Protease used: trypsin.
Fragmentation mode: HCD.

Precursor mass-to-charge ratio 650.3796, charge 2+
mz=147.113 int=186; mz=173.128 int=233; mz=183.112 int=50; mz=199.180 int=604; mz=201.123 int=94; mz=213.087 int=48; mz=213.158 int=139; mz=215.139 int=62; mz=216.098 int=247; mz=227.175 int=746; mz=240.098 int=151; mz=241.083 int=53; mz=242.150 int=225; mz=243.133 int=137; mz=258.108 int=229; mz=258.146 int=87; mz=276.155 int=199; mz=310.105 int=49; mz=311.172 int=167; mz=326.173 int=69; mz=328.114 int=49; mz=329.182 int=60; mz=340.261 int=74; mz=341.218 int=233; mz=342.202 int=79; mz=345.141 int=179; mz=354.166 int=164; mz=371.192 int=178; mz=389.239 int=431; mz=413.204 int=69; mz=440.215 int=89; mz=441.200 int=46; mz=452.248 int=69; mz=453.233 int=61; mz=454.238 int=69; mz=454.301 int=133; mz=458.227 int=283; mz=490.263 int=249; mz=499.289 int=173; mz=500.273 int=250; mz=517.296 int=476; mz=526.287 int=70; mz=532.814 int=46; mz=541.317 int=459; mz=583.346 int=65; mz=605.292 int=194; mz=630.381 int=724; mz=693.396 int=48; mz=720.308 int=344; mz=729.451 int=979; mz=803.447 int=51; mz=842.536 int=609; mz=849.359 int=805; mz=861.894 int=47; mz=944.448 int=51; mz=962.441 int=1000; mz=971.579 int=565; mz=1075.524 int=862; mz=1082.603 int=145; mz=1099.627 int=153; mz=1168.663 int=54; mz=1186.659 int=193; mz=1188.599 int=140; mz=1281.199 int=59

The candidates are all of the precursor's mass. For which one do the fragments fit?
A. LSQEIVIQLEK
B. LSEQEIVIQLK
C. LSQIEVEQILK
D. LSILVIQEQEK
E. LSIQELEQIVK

Answer: A
The number of matched b and y ions is 13 for A, 6 for B, 8 for C, 5 for D and 5 for E.

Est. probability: 99%
Identified fragments: 147.113 (y1), 276.155 (y2), 389.239 (y3), 517.296 (y4), 630.381 (y5), 729.451 (y6), 842.536 (y7), 971.579 (y8), 1099.627 (y9), 1186.659 (y10), 201.123 (b2), 329.182 (b3), 458.227 (b4), 258.146 (y2-H2O), 499.289 (y4-H2O), 500.273 (y4-NH3), 1082.603 (y9-NH3), 541.317 (y9-H2O^2+), 1168.663 (y10-H2O), 183.112 (b2-H2O), 311.172 (b3-H2O), 440.215 (b4-H2O), 441.200 (b4-NH3), 173.128 (a2), 213.158 (internal IV), 215.139 (internal EI-CO), 216.098 (internal SQ), 240.098 (internal QE-H2O), 242.150 (internal IQ), 243.133 (internal EI), 258.108 (internal QE), 341.218 (internal VIQ), 342.202 (internal EIV), 345.141 (internal SQE), 371.192 (internal QEI), 454.301 (internal IVIQ)